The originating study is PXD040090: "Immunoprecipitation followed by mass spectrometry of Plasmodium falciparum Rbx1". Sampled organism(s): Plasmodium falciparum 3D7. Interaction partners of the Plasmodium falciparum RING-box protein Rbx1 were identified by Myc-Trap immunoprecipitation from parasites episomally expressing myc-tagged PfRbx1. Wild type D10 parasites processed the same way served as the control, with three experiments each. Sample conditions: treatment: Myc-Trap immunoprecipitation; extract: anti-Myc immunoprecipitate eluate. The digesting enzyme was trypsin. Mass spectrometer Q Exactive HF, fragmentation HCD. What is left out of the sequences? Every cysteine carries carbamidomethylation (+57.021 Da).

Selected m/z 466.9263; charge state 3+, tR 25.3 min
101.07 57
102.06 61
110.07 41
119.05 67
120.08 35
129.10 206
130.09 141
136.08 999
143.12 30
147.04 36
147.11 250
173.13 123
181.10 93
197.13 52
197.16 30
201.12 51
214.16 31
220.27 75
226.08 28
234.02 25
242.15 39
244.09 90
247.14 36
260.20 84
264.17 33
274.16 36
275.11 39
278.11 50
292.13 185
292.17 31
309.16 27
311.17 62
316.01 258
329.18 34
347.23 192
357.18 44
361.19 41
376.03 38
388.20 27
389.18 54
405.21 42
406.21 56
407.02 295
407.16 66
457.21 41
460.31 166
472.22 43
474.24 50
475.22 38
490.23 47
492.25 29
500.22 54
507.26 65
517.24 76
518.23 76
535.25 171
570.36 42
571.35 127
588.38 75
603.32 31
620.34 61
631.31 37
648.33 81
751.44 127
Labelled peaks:
* 147.11 = y1
* 260.20 = y2
* 347.23 = y3
* 460.31 = y4
* 588.38 = y5
* 751.44 = y6
* 292.17 = b2
* 406.21 = b3
* 535.25 = b4
* 648.33 = b5
* 129.10 = y1-H2O
* 130.09 = y1-NH3
* 570.36 = y5-H2O
* 571.35 = y5-NH3
* 274.16 = b2-H2O
* 388.20 = b3-H2O
* 389.18 = b3-NH3
* 517.24 = b4-H2O
* 518.23 = b4-NH3
* 631.31 = b5-NH3
* 264.17 = a2
* 507.26 = a4
* 620.34 = a5
* 173.13 = LS-CO internal
* 201.12 = LS internal
* 214.16 = QL-CO internal
* 226.08 = NE-H2O internal
* 242.15 = QL internal
* 244.09 = NE internal
* 278.11 = YN internal
* 292.13 = YQ internal
* 311.17 = QLS-H2O internal
* 329.18 = QLS internal
* 357.18 = NEI internal
* 405.21 = IYQ internal
* 407.16 = YNE internal
* 492.25 = YQLS internal
* 101.07 = imm Q
* 102.06 = imm E
* 136.08 = imm Y
Proposed sequence: KYNEIYQLSIK
Posterior probability: 99%
Competing matches: none
Modified residues: none | Molecular formula: C65H103N15O19 | Calculated monoisotopic mass: 1397.7555 Da | Intensity explained: 73% | Backbone bonds with an ion: 9 of 10 | From protein: phosphatidylinositol 3-kinase (PF3D7_0515300, Q8I3V5) | Residues: 1866-1876 | Stretches of unproven order: K1-Y2